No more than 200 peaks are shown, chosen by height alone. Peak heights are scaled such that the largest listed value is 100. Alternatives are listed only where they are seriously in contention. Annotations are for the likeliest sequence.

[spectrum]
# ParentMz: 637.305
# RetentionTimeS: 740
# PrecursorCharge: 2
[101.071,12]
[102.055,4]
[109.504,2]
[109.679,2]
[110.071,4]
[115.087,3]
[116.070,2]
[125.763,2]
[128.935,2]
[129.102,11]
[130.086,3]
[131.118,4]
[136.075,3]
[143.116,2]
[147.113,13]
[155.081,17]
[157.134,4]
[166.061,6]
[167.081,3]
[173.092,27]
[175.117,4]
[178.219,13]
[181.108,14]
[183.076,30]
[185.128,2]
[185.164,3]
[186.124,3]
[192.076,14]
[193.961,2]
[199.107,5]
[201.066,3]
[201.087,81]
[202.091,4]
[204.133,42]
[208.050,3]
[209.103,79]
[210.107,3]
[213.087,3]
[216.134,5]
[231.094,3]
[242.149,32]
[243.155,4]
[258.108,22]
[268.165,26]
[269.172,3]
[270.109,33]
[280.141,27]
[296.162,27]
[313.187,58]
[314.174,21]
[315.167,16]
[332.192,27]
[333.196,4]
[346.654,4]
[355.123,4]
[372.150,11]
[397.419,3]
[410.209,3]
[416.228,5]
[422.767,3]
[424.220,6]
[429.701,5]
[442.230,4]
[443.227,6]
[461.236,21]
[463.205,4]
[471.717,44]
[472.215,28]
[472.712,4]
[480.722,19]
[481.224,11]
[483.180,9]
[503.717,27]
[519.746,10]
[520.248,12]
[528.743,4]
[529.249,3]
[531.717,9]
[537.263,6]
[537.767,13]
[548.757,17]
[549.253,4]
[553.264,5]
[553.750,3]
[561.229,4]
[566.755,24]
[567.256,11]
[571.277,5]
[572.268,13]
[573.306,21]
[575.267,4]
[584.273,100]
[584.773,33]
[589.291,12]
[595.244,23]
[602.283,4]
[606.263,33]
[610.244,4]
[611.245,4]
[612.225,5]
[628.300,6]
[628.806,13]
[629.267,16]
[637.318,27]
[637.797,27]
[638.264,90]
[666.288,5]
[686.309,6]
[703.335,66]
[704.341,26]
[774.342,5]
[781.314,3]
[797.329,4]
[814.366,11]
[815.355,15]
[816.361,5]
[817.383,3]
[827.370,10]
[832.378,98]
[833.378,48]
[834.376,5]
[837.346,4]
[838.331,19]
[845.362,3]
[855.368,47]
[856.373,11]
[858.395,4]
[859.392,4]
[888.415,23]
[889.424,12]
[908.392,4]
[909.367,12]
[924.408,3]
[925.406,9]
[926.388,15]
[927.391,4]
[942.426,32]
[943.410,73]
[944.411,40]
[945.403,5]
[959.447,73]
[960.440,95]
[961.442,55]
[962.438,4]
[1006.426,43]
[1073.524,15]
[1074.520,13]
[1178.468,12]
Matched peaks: y1+ +K at 147.113, y2+ +G at 204.133, y3+ +Q at 332.192, y4+ +E at 461.236, y5+ +Q at 589.291, y6+ +N at 703.335, y7+ +E at 832.378, y8+ +Q at 960.440, y8++ at 480.722, y9+ +I at 1073.524, y9++ at 537.263, b2+ +EA at 201.087, b3+ +I at 314.174, b4+ +Q at 442.230, b5+ +E at 571.277, b8+ +NQE at 942.426, y1-H2O+ at 129.102, y1-NH3+ at 130.086, y2-H2O+ at 186.124, y3-NH3+ at 315.167, y4-H2O+ at 443.227, y5-NH3+ at 572.268, y6-NH3+ at 686.309, y7-H2O+ at 814.366, y7-NH3+ at 815.355, y8-NH3+ at 943.410, y8-H2O++ at 471.717, y9-NH3++ at 528.743, b2-H2O+ at 183.076, b3-H2O+ at 296.162, b4-H2O+ at 424.220, b5-H2O+ at 553.264, b8-H2O+ at 924.408, a1+ at 102.055, a2+ at 173.092, precursor-H2O++ at 628.300, int AI-CO at 157.134, int AI at 185.128, int IQ at 242.149, int QE at 258.108, int AIQ at 313.187, int QEN at 372.150, immonium Q at 101.071, b2+ isotope at 202.091, int IQ isotope at 243.155, y3+ isotope at 333.196, y8-H2O++ isotope at 472.215, y8-H2O++ 2nd isotope at 472.712, y8++ isotope at 481.224, y9-NH3++ isotope at 529.249, y6+ isotope at 704.341, y7-NH3+ isotope at 816.361, y7+ isotope at 833.378, y7+ 2nd isotope at 834.376, y8-NH3+ isotope at 944.411, y8-NH3+ 2nd isotope at 945.403, y8+ isotope at 961.442, y8+ 2nd isotope at 962.438, y9+ isotope at 1074.520
Interpretation: EAIQENQEQGK
ID confidence: 99%
Competing matches: none
Modifications: none; Elemental formula: C51H84N16O22; Bond coverage: 9 of 10; Precursor neutral mass: 1272.595 Da; Order taken from the database: E1-A2

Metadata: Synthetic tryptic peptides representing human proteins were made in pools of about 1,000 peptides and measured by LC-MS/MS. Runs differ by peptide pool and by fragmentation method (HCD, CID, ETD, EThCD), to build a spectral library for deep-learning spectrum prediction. Experimental condition: run type: standard; material: synthetic tryptic peptide pool. Spectra were recorded on Orbitrap Fusion ETD using HCD fragmentation. The peptides are synthetic standards.